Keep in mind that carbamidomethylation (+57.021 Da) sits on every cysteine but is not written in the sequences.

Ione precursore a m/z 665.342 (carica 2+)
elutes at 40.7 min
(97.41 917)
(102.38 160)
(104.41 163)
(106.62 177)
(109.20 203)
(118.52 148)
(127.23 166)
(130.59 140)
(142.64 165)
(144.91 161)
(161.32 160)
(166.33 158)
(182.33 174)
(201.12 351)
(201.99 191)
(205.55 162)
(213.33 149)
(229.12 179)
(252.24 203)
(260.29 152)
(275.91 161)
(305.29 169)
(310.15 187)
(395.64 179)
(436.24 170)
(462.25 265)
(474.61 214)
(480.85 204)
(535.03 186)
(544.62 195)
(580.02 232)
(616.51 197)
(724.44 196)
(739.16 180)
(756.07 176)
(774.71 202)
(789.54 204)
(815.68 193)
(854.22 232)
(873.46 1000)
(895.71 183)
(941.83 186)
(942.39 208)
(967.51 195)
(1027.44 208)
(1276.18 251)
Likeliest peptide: LDIDPNSITWR (good)
Calculated mass: 1328.6725 Da
Matched intensity: 18%
Bonds covered: 3 of 10
Neutral mass: 1328.669 Da
Residues the ladder does not order: L1-D2, I3-D4, P5-I8, T9-R11
Peak labels: {"y3": 462.25, "y7": 873.46, "b2": 229.12, "a2": 201.12}

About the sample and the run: The sample analysed here came from Glycine max. Sample conditions: material: seed (soy ingredient); extract: Tris-HCl urea DTT PVPP buffer, tryptic digest. The protease here was trypsin. The peptide ions were fragmented by HCD; the mass spectrometer was Q Exactive.